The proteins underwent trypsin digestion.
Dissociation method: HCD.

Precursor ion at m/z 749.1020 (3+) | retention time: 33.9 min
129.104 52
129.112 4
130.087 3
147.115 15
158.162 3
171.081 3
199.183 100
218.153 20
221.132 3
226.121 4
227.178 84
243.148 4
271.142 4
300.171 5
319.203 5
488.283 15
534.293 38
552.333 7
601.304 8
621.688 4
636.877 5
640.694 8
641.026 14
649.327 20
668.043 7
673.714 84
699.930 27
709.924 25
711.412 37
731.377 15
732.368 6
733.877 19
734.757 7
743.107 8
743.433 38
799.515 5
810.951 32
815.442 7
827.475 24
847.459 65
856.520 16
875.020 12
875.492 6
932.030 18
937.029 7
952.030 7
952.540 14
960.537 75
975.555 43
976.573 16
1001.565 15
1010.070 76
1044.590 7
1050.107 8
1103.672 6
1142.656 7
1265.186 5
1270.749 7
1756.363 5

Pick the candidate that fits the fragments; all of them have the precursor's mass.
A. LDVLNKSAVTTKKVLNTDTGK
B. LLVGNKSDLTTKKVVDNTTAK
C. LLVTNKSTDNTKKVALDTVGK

B - LLVGNKSDLTTKKVVDNTTAK.

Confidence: firm
Fragment assignments: y1 = 147.115, y2 = 218.153, y3 = 319.203, y5 = 534.293, y6 = 649.327, y8 = 847.459, y9 = 975.555, y9++ = 488.283, y10 = 1103.672, y10++ = 552.333, y13++ = 709.924, y15++ = 810.951, y17++ = 932.030, y18++ = 960.537, y18+++ = 640.694, y19++ = 1010.070, y19+++ = 673.714, y20+++ = 711.412, b2 = 227.178, b8 = 827.475, b11 = 1142.656, b12 = 1270.749, b13++ = 699.930, b16++ = 856.520, b20++ = 1050.107, y1-H2O = 129.104, y1-NH3 = 130.087, y7-NH3 = 731.377, y18-NH3++ = 952.030, y19-NH3++ = 1001.565, a2 = 199.183, precursor-H2O+++ = 743.107, precursor-NH3+++ = 743.433, int(NK) = 243.148, int(VGN) = 271.142, int(GNK) = 300.171, y18+++ 13C = 641.026, y18-NH3++ 13C = 952.540